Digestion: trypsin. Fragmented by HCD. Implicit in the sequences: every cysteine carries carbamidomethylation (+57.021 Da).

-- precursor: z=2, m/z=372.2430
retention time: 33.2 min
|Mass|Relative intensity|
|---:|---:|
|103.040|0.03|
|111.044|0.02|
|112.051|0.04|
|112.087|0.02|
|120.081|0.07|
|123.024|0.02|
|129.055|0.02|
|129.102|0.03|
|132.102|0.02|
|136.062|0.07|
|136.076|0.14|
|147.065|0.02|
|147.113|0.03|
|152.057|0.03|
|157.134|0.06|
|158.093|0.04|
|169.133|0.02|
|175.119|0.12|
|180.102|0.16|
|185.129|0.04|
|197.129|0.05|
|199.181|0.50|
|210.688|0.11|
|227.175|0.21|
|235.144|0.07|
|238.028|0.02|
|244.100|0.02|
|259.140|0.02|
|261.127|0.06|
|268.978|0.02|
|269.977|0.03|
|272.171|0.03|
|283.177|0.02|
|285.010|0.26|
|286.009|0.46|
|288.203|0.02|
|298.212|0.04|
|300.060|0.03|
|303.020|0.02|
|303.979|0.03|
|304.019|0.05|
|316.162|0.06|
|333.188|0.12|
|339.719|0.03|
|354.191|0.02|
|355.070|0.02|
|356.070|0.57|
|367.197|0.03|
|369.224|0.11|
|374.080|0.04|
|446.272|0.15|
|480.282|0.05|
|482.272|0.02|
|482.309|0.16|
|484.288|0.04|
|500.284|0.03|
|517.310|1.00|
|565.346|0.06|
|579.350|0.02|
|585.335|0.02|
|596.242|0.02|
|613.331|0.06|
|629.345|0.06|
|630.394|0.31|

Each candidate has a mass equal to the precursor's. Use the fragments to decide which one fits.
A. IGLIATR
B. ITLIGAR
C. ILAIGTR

The peptide is ILAIGTR (C). The b and y ions that match come to 2 for A, 2 for B and 7 for C.

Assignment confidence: 95%
Peak annotations: 175.119 [y1+]; 333.188 [y3+]; 446.272 [y4+]; 517.310 [y5+]; 630.394 [y6+]; 227.175 [b2+]; 298.212 [b3+]; 158.093 [y1-NH3+]; 259.140 [y2-NH3+]; 316.162 [y3-NH3+]; 500.284 [y5-NH3+]; 199.181 [a2+]; 157.134 [LA-CO internal]; 185.129 [LA internal]; 112.087 [imm R-NH3]